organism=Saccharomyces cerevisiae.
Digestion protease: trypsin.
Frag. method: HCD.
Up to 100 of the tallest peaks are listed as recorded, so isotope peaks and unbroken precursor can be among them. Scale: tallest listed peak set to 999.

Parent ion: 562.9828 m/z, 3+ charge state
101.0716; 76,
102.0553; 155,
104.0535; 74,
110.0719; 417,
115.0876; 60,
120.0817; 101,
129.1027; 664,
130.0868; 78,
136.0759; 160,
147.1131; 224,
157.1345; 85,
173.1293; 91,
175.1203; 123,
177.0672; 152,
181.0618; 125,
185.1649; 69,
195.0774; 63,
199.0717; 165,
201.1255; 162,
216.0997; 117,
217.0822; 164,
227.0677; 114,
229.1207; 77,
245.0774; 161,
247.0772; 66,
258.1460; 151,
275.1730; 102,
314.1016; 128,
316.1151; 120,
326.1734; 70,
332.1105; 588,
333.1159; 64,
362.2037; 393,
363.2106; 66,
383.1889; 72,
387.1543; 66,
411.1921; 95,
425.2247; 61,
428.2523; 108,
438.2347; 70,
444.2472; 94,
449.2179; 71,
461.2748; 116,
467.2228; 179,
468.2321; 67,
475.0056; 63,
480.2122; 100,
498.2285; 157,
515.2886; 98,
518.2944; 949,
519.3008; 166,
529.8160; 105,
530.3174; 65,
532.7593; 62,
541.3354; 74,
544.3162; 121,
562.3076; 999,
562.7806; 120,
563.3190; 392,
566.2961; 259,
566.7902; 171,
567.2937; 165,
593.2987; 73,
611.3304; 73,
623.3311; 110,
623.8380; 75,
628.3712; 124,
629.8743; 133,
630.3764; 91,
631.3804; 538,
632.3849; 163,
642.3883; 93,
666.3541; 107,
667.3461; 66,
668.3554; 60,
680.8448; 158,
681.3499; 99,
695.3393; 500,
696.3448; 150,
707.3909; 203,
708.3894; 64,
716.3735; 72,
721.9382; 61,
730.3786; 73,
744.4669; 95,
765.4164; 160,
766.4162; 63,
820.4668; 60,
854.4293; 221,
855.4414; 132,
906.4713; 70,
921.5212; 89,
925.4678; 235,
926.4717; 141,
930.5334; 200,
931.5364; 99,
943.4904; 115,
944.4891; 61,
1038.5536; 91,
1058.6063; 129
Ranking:
#1 EDALSLKDALLGVSQK (prob. 99%)
Elemental formula: C73H127N19O26
Error: +3.9 ppm
Matched intensity: 42%
Backbone bonds with an ion: 12 of 15
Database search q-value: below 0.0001
Order taken from the database: E1-D2, S5-L6, D8-A9
Peak annotations: 101.0716 (imm. Q) | 102.0553 (a1) | 129.1027 (y1-H2O) | 130.0868 (y1-NH3) | 147.1131 (y1) | 217.0822 (a2) | 227.0677 (b2-H2O) | 245.0774 (b2) | 258.1460 (y2-NH3) | 275.1730 (y2) | 316.1151 (b3) | 362.2037 (y3) | 363.2106 (y3 iso1) | 411.1921 (b4-H2O) | 428.2523 (LKDA internal) | 444.2472 (y4-NH3) | 461.2748 (y4) | 498.2285 (b5-H2O) | 518.2944 (y5) | 519.3008 (y5 iso1) | 529.8160 (y10++) | 530.3174 (y10++ iso1) | 629.8743 (y12++) | 630.3764 (y12++ iso1) | 631.3804 (y6) | 632.3849 (y6 iso1) | 721.9382 (y14++) | 744.4669 (y7) | 854.4293 (b8-H2O) | 925.4678 (b9-H2O) | 926.4717 (b9-H2O iso1) | 930.5334 (y9) | 931.5364 (y9 iso1) | 943.4904 (b9) | 944.4891 (b9 iso1) | 1038.5536 (b10-H2O)